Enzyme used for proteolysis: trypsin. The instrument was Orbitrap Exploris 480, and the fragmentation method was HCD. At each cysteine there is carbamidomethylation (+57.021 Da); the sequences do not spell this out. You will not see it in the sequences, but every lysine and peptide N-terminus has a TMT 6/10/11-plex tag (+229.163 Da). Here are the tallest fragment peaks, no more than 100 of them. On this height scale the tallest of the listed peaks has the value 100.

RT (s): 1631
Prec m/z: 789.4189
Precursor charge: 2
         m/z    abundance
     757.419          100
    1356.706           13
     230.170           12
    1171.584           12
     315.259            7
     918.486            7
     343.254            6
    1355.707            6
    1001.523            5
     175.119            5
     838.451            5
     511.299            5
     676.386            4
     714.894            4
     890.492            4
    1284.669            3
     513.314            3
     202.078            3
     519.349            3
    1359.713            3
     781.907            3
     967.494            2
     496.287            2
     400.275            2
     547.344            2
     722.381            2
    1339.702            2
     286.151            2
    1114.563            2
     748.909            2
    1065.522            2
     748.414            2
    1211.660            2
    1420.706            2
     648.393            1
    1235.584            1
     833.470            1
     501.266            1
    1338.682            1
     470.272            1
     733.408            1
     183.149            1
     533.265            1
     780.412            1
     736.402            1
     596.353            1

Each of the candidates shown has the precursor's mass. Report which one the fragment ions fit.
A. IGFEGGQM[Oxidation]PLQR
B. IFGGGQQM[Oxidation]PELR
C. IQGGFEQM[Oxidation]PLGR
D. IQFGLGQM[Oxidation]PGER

Choice A, IGFEGGQM[Oxidation]PLQR. A count of matched b and y ions gives 10 for A, 4 for B, 3 for C and 3 for D.

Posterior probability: 0.99
Identified fragments: y1+ (175.119), y4+ (513.314), y11+ (1235.584), b1+ (343.254), b2+ (400.275), b3+ (547.344), b4+ (676.386), b5+ (733.408), b7+ (918.486), b8+ (1065.522), y2-NH3+ (286.151), y4-NH3+ (496.287), y5-CH4SO+ (596.353), y8-CH4SO+ (838.451), y9-CH4SO+ (967.494), y10-CH4SO+ (1114.563), y11-CH4SO+ (1171.584), b8-CH4SO+ (1001.523), b10-CH4SO+ (1211.660), a1+ (315.259), a3+ (519.349), a4+ (648.393), a7+ (890.492), precursor-CH4SO++ (757.419), precursor-H2O++ (780.412), whole tag (230.170)